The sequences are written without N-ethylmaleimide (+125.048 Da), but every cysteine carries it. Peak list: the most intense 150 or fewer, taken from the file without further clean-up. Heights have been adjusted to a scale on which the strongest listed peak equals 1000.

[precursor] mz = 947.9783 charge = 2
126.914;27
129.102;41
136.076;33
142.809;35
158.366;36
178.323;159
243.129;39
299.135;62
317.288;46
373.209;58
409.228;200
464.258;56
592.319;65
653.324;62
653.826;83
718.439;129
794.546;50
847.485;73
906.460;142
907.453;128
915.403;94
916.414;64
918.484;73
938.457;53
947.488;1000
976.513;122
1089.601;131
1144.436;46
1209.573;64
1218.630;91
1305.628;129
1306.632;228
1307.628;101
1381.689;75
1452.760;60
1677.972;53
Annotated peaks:
* 409.228 = y3
* 718.439 = y6
* 847.485 = y7
* 976.513 = y8
* 1089.601 = y9
* 1218.630 = y10
* 1381.689 = y11
* 1452.760 = y12
* 136.076 = immonium Y
Proposed peptide: EAIEAYEIEEPVIPHR
Match probability: 99%
PTMs: none; Molecular formula: C85H131N21O28; Precursor mass error: -2.7 ppm; Intensity explained: 23%; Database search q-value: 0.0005; Precursor neutral mass: 1893.942 Da

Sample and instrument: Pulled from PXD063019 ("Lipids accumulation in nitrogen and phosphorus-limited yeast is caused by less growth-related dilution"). Species listed for the study: Yarrowia lipolytica and Rhodotorula toruloides. Recorded for this sample: strain: IFO0880; material: cells; method: label-free data-dependent acquisition, Orbitrap Fusion Lumos. The sample was digested using trypsin. Frag. method: HCD.